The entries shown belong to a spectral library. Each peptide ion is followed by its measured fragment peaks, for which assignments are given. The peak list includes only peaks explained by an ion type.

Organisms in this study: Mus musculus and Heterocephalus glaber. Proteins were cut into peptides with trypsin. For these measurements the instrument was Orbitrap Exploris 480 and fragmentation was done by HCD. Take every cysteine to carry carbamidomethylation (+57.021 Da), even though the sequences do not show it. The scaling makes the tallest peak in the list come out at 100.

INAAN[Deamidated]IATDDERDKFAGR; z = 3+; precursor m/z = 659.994
158.092	6	y1-NH3
175.120	9	y1
186.087	7	internal-NA
211.109	9	b2-NH3
228.135	44	b2
299.173	22	b3
353.182	6	b4-NH3
370.211	4	b4
372.151	7	internal-NAAN[Deamidated]
425.237	7	y7++
489.760	44	y8++
547.275	23	y9++
578.346	25	y5
655.308	16	y11++
682.318	9	y12-NH3++
690.829	61	y12++
738.872	6	y13-NH3++
747.372	65	y13++
796.381	8	y14-NH3++
804.885	88	y14++
831.389	6	y15-H2O++
831.905	7	y15-NH3++
840.406	57	y15++
866.921	10	y16-H2O++
875.925	100	y16++
924.442	15	y17-NH3++
932.947	52	y17++
Conf.: 99%